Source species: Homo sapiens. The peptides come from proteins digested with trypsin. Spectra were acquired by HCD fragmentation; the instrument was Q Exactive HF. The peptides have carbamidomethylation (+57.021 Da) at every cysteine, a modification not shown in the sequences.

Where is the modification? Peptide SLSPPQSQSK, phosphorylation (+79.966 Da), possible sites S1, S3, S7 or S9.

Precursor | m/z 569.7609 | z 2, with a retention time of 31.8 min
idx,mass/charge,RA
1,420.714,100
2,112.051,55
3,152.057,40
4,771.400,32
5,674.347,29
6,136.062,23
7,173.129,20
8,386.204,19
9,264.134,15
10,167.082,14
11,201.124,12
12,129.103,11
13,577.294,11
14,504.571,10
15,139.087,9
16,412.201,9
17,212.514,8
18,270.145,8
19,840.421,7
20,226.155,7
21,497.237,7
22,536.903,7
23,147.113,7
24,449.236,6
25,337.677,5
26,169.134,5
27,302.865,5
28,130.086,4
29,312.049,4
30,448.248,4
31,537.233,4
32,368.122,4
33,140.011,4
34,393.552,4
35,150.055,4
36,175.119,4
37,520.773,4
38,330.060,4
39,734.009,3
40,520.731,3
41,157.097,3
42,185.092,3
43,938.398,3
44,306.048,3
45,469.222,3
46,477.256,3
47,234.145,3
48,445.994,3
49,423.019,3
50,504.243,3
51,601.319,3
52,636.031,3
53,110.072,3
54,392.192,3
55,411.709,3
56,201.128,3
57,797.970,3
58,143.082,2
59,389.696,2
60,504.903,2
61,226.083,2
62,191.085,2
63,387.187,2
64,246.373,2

There is a fit between b2 at 201.124 and y8 at 938.398 and S3, and none between b2 at 201.124 and y8 at 938.398 and S1. It is S3, and not S7, that fits y7^2 at 386.204, y6 at 674.347 and y7 at 771.400. A modification at S3 accounts for y7^2 at 386.204, y6 at 674.347 and y7 at 771.400, whereas one at S9 does not. The modified site is S3, giving SLS(ph)PPQSQSK.

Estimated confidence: 99%
Peaks accounted for:
y1-H2O 129.103
y1-NH3 130.086
y1 147.113
a2 173.129
b2 201.124
y2 234.145
b3-H3PO4 270.145
y6^2 337.677
b3 368.122
y7^2 386.204
y8-H3PO4^2 420.714
y4 449.236
y9-H3PO4^2 477.256
precursor-H3PO4^2 520.773
y5 577.294
y6 674.347
y7 771.400
y8-H3PO4 840.421
y8 938.398